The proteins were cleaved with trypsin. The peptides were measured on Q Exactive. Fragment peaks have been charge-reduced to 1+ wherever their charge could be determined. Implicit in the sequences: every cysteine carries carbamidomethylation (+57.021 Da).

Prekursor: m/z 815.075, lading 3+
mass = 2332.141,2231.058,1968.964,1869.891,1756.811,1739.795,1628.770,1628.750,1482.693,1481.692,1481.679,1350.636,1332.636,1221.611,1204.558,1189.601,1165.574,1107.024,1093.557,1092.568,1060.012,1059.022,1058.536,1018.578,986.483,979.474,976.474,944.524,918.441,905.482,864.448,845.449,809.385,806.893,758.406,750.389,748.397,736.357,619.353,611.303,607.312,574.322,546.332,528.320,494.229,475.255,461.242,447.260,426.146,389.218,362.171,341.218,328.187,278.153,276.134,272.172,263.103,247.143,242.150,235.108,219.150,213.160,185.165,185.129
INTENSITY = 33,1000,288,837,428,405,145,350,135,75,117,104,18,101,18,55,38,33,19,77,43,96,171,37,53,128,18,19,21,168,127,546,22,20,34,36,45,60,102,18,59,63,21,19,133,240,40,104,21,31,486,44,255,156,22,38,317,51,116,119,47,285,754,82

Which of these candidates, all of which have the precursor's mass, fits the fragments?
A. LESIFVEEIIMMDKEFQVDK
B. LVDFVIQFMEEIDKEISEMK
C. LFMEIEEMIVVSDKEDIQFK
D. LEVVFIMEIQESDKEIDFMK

B, sequence LVDFVIQFMEEIDKEISEMK. Number of matched b and y ions: 1 for A, 21 for B, 1 for C and 3 for D.

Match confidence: almost certain
Explained peaks: 185.165 [a2] | 213.160 [b2] | 219.150 [int(FV-CO)] | 235.108 [int(DF-CO)] | 242.150 [int(IQ)] | 247.143 [int(FV)] | 263.103 [int(DF)] | 276.134 [int(QF)] | 278.153 [y2] | 328.187 [b3] | 341.218 [int(VIQ)] | 362.171 [int(VDF)] | 389.218 [int(IQF)] | 447.260 [a4] | 461.242 [int(VDFV)] | 475.255 [b4] | 494.229 [y4] | 546.332 [a5] | 574.322 [b5] | 607.312 [y5] | 611.303 [y10++] | 736.357 [y6] | 864.448 [y7] | 944.524 [b8-H2O] | 976.474 [y16-NH3++] | 979.474 [y8] | 1092.568 [y9] | 1107.024 [y18-H2O++] | 1165.574 [y19++] | 1221.611 [y10] | 1332.636 [y11-H2O] | 1350.636 [y11] | 1481.692 [y12] | 1482.693 [y12 iso1] | 1628.750 [y13] | 1739.795 [y14-NH3] | 1756.811 [y14] | 1869.891 [y15] | 1968.964 [y16] | 2231.058 [y18]